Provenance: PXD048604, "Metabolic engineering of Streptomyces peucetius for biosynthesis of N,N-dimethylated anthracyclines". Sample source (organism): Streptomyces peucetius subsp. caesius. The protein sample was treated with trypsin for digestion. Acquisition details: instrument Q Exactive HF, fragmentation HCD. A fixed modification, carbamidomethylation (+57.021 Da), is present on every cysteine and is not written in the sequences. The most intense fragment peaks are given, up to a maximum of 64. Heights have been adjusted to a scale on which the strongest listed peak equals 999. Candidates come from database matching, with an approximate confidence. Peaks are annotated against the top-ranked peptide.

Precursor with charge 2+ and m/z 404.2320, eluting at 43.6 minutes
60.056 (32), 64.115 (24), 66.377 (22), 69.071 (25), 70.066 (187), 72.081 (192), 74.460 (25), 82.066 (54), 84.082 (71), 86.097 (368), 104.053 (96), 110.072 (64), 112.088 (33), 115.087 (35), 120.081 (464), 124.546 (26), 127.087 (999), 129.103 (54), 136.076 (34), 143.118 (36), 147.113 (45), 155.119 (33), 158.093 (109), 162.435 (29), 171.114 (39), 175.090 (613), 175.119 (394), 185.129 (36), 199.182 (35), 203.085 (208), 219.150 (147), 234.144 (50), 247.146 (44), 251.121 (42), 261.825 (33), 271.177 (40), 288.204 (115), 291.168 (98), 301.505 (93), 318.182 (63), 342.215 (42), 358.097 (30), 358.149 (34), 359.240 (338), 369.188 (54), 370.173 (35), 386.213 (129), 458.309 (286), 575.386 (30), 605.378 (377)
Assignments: 175.119 (y1 +R), 288.204 (y2 +L), 359.240 (y3 +A), 458.309 (y4 +V), 605.378 (y5 +F), 203.085 (b2 +AM), 158.093 (y1-NH3), 271.177 (y2-NH3), 342.215 (y3-NH3), 175.090 (a2), 143.118 (internal VA-CO), 171.114 (internal VA), 185.129 (internal AL), 219.150 (internal FV-CO), 247.146 (internal FV), 318.182 (internal FVA), 72.081 (imm V), 86.097 (imm L/I), 104.053 (imm M), 112.088 (imm R-NH3), 120.081 (imm F)
Proposed peptides:
#1 AMFVALR	99%
Modified residues: none
Theoretical neutral mass: 806.4473 Da
Matched intensity: 63%
Order not fixed by the main ion series: A1-M2